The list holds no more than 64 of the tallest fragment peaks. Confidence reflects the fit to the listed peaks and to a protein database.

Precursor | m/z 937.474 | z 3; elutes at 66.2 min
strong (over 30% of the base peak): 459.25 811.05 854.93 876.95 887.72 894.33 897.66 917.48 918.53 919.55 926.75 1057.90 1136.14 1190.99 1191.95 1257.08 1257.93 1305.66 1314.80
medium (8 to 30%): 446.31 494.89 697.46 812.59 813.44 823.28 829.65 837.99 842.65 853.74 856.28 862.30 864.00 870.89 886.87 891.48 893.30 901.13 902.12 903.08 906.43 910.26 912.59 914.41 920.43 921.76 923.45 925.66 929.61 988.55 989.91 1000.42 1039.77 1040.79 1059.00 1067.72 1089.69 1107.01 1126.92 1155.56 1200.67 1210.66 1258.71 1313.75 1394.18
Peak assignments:
  446.31 y4
  917.48 y8
  459.25 y8++
  988.55 y9
  494.89 y9++
  1089.69 y10
  1305.66 y12
  886.87 y16++
  1000.42 y18++
  1057.90 y19++
  1107.01 y20++
  1257.08 y23++
  1313.75 y24++
  697.46 b7
  812.59 b8
  925.66 b9
  811.05 b15++
  918.53 y8 isotope
Possible identities:
- ALIDQGVDILTQHTDTTAPM(ox)QVAAER, probability 98%
Modifications: oxidation on M20; Formula: C118H196N34O43S; Backbone bonds with an ion: 13 of 25; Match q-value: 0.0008; Precursor neutral mass: 2809.400 Da

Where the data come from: Proteolysis: trypsin. Mass spectrometer used: LTQ Orbitrap Elite. Expect fragment mass errors of up to 0.5 m/z.